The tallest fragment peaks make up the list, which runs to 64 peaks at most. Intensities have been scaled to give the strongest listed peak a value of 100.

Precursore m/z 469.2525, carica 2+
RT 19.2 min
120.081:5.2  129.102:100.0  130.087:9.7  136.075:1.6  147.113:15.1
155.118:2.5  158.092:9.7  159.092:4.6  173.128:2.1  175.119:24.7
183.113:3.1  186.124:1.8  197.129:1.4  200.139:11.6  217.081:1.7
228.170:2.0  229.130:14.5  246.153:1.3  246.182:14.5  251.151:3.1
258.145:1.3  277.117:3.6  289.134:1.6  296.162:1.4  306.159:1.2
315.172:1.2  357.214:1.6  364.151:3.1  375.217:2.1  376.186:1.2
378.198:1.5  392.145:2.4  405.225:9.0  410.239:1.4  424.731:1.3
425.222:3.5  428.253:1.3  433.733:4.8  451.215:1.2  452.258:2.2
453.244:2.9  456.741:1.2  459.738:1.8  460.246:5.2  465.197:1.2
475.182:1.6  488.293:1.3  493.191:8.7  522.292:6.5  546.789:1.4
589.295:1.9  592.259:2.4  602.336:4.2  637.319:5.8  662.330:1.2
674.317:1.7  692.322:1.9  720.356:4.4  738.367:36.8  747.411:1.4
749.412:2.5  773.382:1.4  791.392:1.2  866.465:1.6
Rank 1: AKTDFEVK [very strong]
PTMs: none | Calculated monoisotopic mass: 936.4916 Da | Explained intensity: 67% | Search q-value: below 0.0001 | Precursor neutral mass: 936.490 Da | Residues the ladder does not order: F5-E6
Fragment assignments:
120.081:5.2[imm F]  129.102:100.0[y1-H2O]  130.087:9.7[y1-NH3]  136.075:1.6[unassigned]  147.113:15.1[y1]
155.118:2.5[unassigned]  158.092:9.7[unassigned]  159.092:4.6[unassigned]  173.128:2.1[unassigned]  175.119:24.7[unassigned]
183.113:3.1[b2-NH3]  186.124:1.8[unassigned]  197.129:1.4[unassigned]  200.139:11.6[b2]  217.081:1.7[unassigned]
228.170:2.0[y2-H2O]  229.130:14.5[unassigned]  246.153:1.3[unassigned]  246.182:14.5[y2]  251.151:3.1[unassigned]
258.145:1.3[unassigned]  277.117:3.6[unassigned]  289.134:1.6[unassigned]  296.162:1.4[unassigned]  306.159:1.2[unassigned]
315.172:1.2[unassigned]  357.214:1.6[y3-H2O]  364.151:3.1[int. TDF]  375.217:2.1[unassigned]  376.186:1.2[int. FEV]
378.198:1.5[unassigned]  392.145:2.4[int. DFE]  405.225:9.0[unassigned]  410.239:1.4[unassigned]  424.731:1.3[y7-H2O++]
425.222:3.5[y7-NH3++]  428.253:1.3[unassigned]  433.733:4.8[y7++]  451.215:1.2[unassigned]  452.258:2.2[unassigned]
453.244:2.9[unassigned]  456.741:1.2[unassigned]  459.738:1.8[unassigned]  460.246:5.2[p-H2O++]  465.197:1.2[unassigned]
475.182:1.6[unassigned]  488.293:1.3[unassigned]  493.191:8.7[int. TDFE]  522.292:6.5[y4]  546.789:1.4[unassigned]
589.295:1.9[unassigned]  592.259:2.4[unassigned]  602.336:4.2[unassigned]  637.319:5.8[y5]  662.330:1.2[unassigned]
674.317:1.7[b6-H2O]  692.322:1.9[b6]  720.356:4.4[y6-H2O]  738.367:36.8[y6]  747.411:1.4[unassigned]
749.412:2.5[unassigned]  773.382:1.4[b7-H2O]  791.392:1.2[b7]  866.465:1.6[y7]

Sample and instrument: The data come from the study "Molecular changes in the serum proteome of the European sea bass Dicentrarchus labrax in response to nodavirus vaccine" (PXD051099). The biological source of the sample is Dicentrarchus labrax. Sample details: material: blood serum. The digesting enzyme was trypsin. Data acquired on Orbitrap Exploris 480.